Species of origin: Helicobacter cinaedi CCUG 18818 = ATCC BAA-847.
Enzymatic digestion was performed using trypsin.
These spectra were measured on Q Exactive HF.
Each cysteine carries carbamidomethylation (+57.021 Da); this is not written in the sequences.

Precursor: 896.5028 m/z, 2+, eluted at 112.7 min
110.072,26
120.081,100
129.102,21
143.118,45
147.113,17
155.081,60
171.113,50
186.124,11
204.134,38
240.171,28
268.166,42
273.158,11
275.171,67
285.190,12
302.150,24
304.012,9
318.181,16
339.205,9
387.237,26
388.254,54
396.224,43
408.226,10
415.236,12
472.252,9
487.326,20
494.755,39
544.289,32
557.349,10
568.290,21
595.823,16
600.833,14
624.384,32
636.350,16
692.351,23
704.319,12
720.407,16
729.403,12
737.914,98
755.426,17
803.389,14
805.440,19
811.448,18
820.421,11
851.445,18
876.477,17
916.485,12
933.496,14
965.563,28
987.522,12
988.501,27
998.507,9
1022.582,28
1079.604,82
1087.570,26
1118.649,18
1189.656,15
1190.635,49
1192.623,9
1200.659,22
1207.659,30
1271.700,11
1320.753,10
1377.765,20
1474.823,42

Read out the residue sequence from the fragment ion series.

Charge 2+ and m/z 896.5028 put the neutral mass of the precursor at 1790.991 Da.

The y series goes from the C-terminus, and its starting value is water plus a proton (19.018):
y1 147.113: +128.095 = K
y2 204.134: +57.021 = G
y3 275.171: +71.037 = A
y4 388.254: +113.083 = L/I
y5 487.326: +99.072 = V
y6 624.384: +137.058 = H
y7 755.426: +131.042 = M
y9 965.563: +210.137 = perhaps L/I + P (order unknown)
y10 1022.582: +57.019 = G
y11 1079.604: +57.022 = G
y12 1207.659: +128.055 = Q
y13 1320.753: +113.094 = L/I
y14 1377.765: +57.012 = G
y15 1474.823: +97.058 = P
Final y -> MH+: 317.18 = a gap that this step does not resolve

b series | from N-terminus | start H+ (1.007):
b2 171.113: +170.106 = perhaps A + V, or G + L/I (order unknown)
b3 318.181: +147.068 = F
b4 415.236: +97.055 = P
b5 472.252: +57.016 = G

What the steps support is <gap 170.106>FPGLQGG<gap 210.137>MHVLAGK; they leave the rest open. L = Leu or Ile.

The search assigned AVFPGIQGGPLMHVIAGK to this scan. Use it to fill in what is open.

- AV: calculated 170.106, observed 170.106
- PL: calculated 210.137, observed 210.137
The whole peptide comes to 1790.987 Da, against 1790.991 measured.

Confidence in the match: very high, 99%
Fragment annotation:
110.07  Imm-H
120.08  Imm-F
129.10  y_1-H2O
143.12  a_2
147.11  y_1
155.08  internal PG
171.11  b_2
186.12  y_2-H2O
204.13  y_2
268.17  internal PGI
275.17  y_3
302.15  internal FPG
318.18  b_3
387.24  a_4
388.25  y_4
396.22  internal PGIQ
415.24  b_4
472.25  b_5
487.33  y_5
595.82  y_12-NH3^2+
624.38  y_6
729.40  y_15-NH3^2+
737.91  y_15^2+
755.43  y_7
811.45  y_16^2+
965.56  y_9
1022.58  y_10
1079.60  y_11
1190.64  y_12-NH3
1207.66  y_12
1320.75  y_13
1377.77  y_14
1474.82  y_15